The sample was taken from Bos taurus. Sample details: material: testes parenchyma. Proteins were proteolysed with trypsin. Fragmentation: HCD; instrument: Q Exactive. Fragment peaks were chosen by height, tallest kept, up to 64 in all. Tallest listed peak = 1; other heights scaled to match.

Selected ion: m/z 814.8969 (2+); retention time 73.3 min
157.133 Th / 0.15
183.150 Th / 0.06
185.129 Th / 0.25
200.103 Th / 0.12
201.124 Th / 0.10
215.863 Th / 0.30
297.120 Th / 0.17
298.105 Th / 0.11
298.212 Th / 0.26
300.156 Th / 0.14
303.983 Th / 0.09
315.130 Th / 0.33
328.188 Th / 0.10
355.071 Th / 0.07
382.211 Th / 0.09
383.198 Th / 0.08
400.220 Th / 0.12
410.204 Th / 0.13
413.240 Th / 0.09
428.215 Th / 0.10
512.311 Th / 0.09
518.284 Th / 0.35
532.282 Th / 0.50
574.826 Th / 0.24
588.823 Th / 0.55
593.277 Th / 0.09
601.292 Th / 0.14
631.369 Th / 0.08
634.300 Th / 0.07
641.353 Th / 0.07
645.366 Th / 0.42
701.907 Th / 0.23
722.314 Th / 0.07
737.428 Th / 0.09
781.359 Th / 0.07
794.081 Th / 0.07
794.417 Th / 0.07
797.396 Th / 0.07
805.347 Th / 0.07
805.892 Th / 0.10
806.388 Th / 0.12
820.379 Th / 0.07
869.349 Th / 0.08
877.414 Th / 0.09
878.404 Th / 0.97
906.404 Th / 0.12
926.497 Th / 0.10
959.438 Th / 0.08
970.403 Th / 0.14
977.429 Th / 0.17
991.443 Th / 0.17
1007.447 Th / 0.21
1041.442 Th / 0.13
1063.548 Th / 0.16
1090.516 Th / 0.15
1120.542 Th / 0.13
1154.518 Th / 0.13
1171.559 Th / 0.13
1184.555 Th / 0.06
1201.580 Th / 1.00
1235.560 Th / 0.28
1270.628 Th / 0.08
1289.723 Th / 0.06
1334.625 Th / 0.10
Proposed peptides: {"QADIPINGWAVEC(+57.02)R": 0.99}
Mods: carbamidomethylation on C13 | Elemental formula: C70H109N21O22S | Calculated monoisotopic mass: 1627.7777 Da | Share of listed intensity explained: 27% | Observed mass: 1627.779 Da | Order not fixed by the main ion series: Q1-A2, P5-I6, N7-G8, A10-R14
Fragment annotation:
- 1201.580: y10
- 315.130: b3
- 297.120: b3-H2O
- 991.443: y8
- 601.292: y10^2
- 300.156: int(ADI)
- 410.204: b4-H2O
- 400.220: a4
- 806.388: parent-NH3^2
- 200.103: b2
- 298.105: b3-NH3
- 805.892: parent-H2O^2
- 428.215: b4
- 382.211: int(PING)
- 634.300: y5
- 820.379: y6
- 1184.555: y10-NH3